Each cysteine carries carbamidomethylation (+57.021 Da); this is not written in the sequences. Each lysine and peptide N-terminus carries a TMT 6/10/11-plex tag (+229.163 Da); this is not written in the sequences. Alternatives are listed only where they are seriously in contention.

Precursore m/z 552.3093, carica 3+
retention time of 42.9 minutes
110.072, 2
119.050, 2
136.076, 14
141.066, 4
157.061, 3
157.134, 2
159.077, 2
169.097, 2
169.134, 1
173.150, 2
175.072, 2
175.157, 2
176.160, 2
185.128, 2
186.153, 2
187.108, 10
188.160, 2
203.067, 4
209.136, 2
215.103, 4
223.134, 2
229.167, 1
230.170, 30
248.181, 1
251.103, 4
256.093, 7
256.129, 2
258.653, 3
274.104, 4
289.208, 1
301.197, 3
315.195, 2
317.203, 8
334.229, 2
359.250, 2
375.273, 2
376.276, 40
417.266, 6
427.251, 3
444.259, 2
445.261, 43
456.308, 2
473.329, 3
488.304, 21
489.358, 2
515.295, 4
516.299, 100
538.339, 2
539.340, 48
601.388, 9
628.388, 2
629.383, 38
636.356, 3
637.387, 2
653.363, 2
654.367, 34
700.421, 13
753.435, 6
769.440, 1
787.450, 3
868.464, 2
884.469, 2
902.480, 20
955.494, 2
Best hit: SQAIASDVDYK
Match confidence: 99%
Modifications: only the fixed ones; Monoisotopic mass: 1653.8979 Da; Mass error: +4.9 ppm; Share of listed intensity explained: 88%; Cleavages seen: 10 of 10; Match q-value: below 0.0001; Protein match: Nebulin (Neb, A0A571BF58)
Peak labels:
110.072, 2 <unknown>
119.050, 2 <unknown>
136.076, 14 <Imm-Y>
141.066, 4 <internal AS-H2O>
157.061, 3 <unknown>
157.134, 2 <internal AI-CO>
159.077, 2 <internal AS>
169.097, 2 <unknown>
169.134, 1 <unknown>
173.150, 2 <unknown>
175.072, 2 <internal SD-CO>
175.157, 2 <unknown>
176.160, 2 <unknown>
185.128, 2 <internal AI>
186.153, 2 <unknown>
187.108, 10 <internal DV-CO>
188.160, 2 <unknown>
203.067, 4 <internal SD>
209.136, 2 <unknown>
215.103, 4 <internal DV>
223.134, 2 <unknown>
229.167, 1 <unknown>
230.170, 30 <tag ion>
248.181, 1 <unknown>
251.103, 4 <unknown>
256.093, 7 <internal ASD-H2O>
256.129, 2 <unknown>
258.653, 3 <unknown>
274.104, 4 <internal ASD>
289.208, 1 <a1>
301.197, 3 <unknown>
315.195, 2 <unknown>
317.203, 8 <b1>
334.229, 2 <unknown>
359.250, 2 <y1-NH3>
375.273, 2 <unknown>
376.276, 40 <y1>
417.266, 6 <a2>
427.251, 3 <b2-H2O>
444.259, 2 <unknown>
445.261, 43 <b2>
456.308, 2 <unknown>
473.329, 3 <unknown>
488.304, 21 <a3>
489.358, 2 <unknown>
515.295, 4 <unknown>
516.299, 100 <b3>
538.339, 2 <unknown>
539.340, 48 <y2>
601.388, 9 <a4>
628.388, 2 <unknown>
629.383, 38 <b4>
636.356, 3 <y3-H2O>
637.387, 2 <unknown>
653.363, 2 <unknown>
654.367, 34 <y3>
700.421, 13 <b5>
753.435, 6 <y4>
769.440, 1 <b6-H2O>
787.450, 3 <b6>
868.464, 2 <y5>
884.469, 2 <b7-H2O>
902.480, 20 <b7>
955.494, 2 <y6>

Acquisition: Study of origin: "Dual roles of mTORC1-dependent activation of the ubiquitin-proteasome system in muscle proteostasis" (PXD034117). Biological source: Mus musculus. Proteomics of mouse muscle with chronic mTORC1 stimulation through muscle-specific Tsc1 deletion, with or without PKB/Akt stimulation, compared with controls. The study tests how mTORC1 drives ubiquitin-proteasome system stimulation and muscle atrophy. Sample conditions: material: skeletal muscle. Digestion was done with trypsin. Instrument of acquisition: Q Exactive HF.